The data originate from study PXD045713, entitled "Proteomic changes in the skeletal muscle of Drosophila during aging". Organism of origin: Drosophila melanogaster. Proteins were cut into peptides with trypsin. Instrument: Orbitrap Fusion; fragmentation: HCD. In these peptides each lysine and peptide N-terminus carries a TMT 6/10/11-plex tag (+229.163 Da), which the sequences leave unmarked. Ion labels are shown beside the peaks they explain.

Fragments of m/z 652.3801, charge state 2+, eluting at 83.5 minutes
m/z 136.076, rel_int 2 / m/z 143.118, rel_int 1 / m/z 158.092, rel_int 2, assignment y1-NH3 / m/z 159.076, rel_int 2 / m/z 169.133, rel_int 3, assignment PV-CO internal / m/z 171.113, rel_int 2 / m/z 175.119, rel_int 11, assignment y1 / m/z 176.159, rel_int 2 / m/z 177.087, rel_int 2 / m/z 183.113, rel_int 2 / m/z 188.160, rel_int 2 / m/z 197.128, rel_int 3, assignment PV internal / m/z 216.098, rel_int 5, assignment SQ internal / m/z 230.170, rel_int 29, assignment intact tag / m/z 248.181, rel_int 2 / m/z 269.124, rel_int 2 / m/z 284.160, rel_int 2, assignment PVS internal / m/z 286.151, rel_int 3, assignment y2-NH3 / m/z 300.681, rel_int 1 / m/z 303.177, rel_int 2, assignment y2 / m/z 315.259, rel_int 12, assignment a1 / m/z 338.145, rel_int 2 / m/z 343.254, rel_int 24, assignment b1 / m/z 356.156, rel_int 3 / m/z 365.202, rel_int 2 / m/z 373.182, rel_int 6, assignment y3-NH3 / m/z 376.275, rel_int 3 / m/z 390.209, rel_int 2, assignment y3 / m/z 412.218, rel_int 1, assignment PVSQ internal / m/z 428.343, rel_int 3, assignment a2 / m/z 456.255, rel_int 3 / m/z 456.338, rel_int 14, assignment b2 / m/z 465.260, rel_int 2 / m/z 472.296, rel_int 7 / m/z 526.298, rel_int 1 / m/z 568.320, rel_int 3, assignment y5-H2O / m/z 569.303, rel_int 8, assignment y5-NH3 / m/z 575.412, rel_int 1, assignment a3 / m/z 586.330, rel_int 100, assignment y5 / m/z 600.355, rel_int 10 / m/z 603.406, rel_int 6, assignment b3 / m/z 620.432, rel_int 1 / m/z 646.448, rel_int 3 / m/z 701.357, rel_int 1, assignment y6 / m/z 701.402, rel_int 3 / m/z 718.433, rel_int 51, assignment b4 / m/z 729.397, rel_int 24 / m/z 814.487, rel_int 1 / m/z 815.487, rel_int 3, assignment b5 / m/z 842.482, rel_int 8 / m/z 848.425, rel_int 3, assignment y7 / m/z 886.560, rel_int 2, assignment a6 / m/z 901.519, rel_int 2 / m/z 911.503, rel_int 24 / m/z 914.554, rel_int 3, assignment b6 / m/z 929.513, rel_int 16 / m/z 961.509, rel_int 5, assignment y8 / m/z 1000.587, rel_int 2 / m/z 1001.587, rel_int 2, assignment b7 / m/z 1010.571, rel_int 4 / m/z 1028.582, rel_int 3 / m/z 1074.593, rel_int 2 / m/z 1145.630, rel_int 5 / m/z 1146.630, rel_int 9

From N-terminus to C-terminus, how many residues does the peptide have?
Residue count: 9.

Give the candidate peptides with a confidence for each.
  LIFDPVSQR, 0.99

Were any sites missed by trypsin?
Missed cleavages: none.

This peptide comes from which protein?
PHAF1 protein CG7083 (CG7083, Q9VSH9), residues 67 to 75.

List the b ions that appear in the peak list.
b1, b2, b3, b4, b5, b6 and b7.

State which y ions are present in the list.
y1, y2, y3, y5, y6, y7 and y8.